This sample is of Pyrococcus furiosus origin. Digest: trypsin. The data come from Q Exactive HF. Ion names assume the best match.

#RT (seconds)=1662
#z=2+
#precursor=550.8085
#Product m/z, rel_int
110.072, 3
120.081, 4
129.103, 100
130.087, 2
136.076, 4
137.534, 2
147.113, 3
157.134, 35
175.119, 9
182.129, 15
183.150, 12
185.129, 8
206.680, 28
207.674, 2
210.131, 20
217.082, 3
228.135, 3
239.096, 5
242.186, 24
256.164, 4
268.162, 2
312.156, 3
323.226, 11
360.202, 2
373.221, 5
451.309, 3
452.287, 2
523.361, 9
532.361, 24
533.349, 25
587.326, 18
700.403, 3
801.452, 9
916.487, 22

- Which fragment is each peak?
  175.119 is y1; 360.202 is y3; 587.326 is y5; 801.452 is y7; 916.487 is y8; 185.129 is b2; 157.134 is a2

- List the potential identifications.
  #1 AIDTINLANR - 99%

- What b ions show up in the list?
  b2.

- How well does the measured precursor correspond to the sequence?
  Taking 550.8066 as the calculated m/z, the error equals +3.5 ppm.

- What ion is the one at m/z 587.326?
  At m/z 587.326: y5, corresponding to the last 5 residues (NLANR), charge 1+.